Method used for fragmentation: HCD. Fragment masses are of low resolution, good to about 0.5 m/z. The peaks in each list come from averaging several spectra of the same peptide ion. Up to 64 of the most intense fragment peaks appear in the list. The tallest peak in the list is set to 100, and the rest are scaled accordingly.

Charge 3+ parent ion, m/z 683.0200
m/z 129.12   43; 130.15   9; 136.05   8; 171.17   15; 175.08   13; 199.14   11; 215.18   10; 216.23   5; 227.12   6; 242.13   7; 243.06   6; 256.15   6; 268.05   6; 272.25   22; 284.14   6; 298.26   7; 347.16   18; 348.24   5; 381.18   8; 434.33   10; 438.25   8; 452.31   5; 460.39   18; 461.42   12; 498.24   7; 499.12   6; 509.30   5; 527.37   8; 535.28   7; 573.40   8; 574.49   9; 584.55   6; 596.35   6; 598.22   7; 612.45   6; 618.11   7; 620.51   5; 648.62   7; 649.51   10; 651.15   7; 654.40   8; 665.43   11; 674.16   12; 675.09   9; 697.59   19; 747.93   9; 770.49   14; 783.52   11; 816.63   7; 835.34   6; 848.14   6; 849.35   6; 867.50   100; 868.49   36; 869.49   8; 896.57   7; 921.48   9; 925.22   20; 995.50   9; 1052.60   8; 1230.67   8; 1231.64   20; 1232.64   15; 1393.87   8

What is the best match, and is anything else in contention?
TPGPEATPSTLKPSANPEPR
Certainty: 0.99
Next best: none found

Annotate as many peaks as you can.
175.08 = y1 | 272.25 = y2 | 612.45 = y5 | 770.49 = y7 | 867.50 = y8 | 434.33 = y8^2 | 995.50 = y9 | 1393.87 = y13 | 697.59 = y13^2 | 747.93 = y14^2 | 783.52 = y15^2 | 848.14 = y16^2 | 896.57 = y17^2 | 925.22 = y18^2 | 199.14 = b2 | 256.15 = b3 | 654.40 = b7 | 1052.60 = b11 | 665.43 = y6-H2O | 596.35 = y11-H2O^2 | 535.28 = b6-H2O | 921.48 = b10-H2O | 674.16 = b14-H2O^2 | 171.17 = a2 | 868.49 = y8 M+1

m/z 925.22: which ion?
The ion at m/z 925.22 is y18^2, corresponding to the last 18 residues (GPEATPSTLKPSANPEPR), charge 2+.

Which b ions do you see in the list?
b2, b3, b7 and b11.

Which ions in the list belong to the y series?
y1, y2, y5, y7, y8, y9, y13, y14, y15, y16, y17 and y18.